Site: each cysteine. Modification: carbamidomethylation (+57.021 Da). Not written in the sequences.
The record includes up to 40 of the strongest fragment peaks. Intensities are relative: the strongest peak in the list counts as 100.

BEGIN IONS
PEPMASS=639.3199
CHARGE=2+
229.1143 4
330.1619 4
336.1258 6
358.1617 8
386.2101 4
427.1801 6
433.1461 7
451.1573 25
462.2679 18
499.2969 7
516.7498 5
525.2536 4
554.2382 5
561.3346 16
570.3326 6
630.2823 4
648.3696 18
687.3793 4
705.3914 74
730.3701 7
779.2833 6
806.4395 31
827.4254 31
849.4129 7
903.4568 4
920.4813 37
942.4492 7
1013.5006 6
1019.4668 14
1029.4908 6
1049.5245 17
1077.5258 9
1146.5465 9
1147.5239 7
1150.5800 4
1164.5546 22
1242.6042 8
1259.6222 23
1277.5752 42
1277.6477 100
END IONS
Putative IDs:
- IN[+0.9840]ENTGSVSVTR | firm, 99%
Molecular formula: C51H88N16O22 | Calculated monoisotopic mass: 1276.6259 Da | Mass error: -0.5 ppm | Explained intensity: 43% | From protein: Cadherin-13 (CDH13, P55290) | Taxon: Homo sapiens | Residues whose order the peaks leave open: S9-R12
Fragment matches: 358.1617 (b3), 462.2679 (y4), 516.7498 (y10-NH3^2+), 561.3346 (y5), 648.3696 (y6), 687.3793 (y7-H2O), 705.3914 (y7), 806.4395 (y8), 903.4568 (y9-NH3), 920.4813 (y9), 1049.5245 (y10), 1146.5465 (y11-H2O), 1147.5239 (y11-NH3), 1164.5546 (y11)

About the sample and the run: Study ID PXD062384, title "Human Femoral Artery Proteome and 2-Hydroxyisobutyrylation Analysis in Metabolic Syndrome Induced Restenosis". The sample was obtained from Homo sapiens. Peptides were generated by digestion with trypsin. The data come from timsTOF Pro. Fragments with a clear isotope pattern were recalculated as singly charged ions.